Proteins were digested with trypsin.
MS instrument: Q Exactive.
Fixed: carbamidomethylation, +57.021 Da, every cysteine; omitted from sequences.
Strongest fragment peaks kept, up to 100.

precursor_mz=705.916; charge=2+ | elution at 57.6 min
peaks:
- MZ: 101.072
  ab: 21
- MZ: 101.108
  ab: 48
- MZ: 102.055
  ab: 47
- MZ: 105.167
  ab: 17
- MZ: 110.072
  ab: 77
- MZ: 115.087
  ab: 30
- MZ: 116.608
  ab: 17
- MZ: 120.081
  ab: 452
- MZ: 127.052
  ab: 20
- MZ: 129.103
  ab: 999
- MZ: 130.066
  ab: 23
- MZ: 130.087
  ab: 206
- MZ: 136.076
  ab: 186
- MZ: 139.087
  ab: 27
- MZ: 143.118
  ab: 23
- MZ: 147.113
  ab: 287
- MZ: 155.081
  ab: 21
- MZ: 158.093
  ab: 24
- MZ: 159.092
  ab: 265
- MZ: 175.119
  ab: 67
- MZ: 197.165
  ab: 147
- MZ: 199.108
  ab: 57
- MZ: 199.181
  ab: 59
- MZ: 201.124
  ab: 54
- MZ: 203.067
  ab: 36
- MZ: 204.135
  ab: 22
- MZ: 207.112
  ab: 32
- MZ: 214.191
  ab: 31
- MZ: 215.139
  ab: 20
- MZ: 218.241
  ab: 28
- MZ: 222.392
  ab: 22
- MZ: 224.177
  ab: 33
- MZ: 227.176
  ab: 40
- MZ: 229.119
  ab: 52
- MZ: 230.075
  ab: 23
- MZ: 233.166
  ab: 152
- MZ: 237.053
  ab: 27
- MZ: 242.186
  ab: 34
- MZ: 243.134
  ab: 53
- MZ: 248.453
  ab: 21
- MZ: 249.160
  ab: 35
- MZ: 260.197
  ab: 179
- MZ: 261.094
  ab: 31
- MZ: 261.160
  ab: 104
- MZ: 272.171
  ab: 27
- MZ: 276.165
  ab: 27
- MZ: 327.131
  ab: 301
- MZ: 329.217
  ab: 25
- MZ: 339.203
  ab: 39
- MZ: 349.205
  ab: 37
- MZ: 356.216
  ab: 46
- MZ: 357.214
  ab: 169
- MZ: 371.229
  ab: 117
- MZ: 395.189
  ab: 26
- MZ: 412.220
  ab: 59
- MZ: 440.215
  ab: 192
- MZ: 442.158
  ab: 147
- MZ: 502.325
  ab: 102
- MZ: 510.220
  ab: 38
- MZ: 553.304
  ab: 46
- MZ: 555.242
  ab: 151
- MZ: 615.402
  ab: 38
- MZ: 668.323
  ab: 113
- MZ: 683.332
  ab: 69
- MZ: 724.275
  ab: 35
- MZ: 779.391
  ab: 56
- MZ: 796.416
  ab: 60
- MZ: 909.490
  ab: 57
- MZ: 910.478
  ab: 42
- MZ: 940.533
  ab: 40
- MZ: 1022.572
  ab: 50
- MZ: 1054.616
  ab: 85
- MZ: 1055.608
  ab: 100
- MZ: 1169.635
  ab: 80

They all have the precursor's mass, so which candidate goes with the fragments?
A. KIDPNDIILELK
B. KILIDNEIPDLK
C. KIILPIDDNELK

The answer is A. Matched b and y ion counts: 12 for A, 4 for B and 5 for C.

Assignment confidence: very strong, 99%
Annotated peaks:
- 147.113: y1
- 260.197: y2
- 502.325: y4
- 615.402: y5
- 1054.616: y9
- 1169.635: y10
- 242.186: b2
- 357.214: b3
- 683.332: b6
- 796.416: b7
- 909.490: b8
- 1022.572: b9
- 129.103: y1-H2O
- 130.087: y1-NH3
- 371.229: y3-H2O
- 940.533: y8-NH3
- 224.177: b2-H2O
- 339.203: b3-H2O
- 779.391: b7-NH3
- 101.108: a1
- 214.191: a2
- 329.217: a3
- 327.131: int(DPN)
- 356.216: int(ILE)
- 440.215: int(IDPN)
- 442.158: int(DPND)
- 102.055: Imm-E